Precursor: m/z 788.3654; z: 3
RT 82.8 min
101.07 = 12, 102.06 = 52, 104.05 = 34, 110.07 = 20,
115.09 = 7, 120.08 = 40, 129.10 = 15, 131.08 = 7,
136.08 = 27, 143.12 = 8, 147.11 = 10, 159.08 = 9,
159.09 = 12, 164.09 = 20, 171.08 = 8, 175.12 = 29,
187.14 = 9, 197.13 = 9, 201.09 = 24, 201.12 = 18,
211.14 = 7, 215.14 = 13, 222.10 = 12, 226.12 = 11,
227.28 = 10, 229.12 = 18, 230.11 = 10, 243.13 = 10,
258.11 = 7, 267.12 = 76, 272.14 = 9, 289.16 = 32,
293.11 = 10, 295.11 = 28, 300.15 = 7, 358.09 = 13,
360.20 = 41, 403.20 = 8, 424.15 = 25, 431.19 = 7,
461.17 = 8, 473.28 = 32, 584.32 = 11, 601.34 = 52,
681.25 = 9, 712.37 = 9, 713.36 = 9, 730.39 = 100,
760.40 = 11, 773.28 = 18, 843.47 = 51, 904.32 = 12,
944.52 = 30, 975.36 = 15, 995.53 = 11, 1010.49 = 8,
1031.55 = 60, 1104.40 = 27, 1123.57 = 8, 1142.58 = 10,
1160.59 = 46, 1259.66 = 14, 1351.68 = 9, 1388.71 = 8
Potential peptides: {"MYEFSDMAEVESTLEQLANR": "90%"}
PTMs: none
Chemical formula: C100H155N25O37S2
Calculated monoisotopic mass: 2362.0457 Da
Precursor error: +12.1 ppm
Intensity explained: 81%
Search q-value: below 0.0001
Explained peaks: 730.39 [y6], 267.12 [a2], 1031.55 [y9], 601.34 [y5], 102.06 [imm(E)], 843.47 [y7], 1160.59 [y10], 360.20 [y3], 120.08 [imm(F)], 104.05 [imm(M)], 289.16 [y2], 473.28 [y4], 944.52 [y8], 175.12 [y1], 295.11 [b2], 1104.40 [b9], 136.08 [imm(Y)], 424.15 [b3], 201.09 [int(AE)], 201.12 [int(EV-28)], 773.28 [b6], 229.12 [int(EV)], 975.36 [b8], 1259.66 [y11], 215.14 [int(TL)], 904.32 [b7], 101.07 [imm(Q)], 584.32 [y5-17], 1142.58 [y10-18], 243.13 [int(LE)], 293.11 [int(YE)], 230.11 [int(EQ-28)], 187.14 [int(TL-28)], 272.14 [y2-17], 713.36 [y6-17], 712.37 [y6-18], 197.13 [int(TL-18)], 1388.71 [y12], 258.11 [int(EQ)], 300.15 [int(AEV)]

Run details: The protein sample was treated with trypsin for digestion. Fragmentation type: HCD.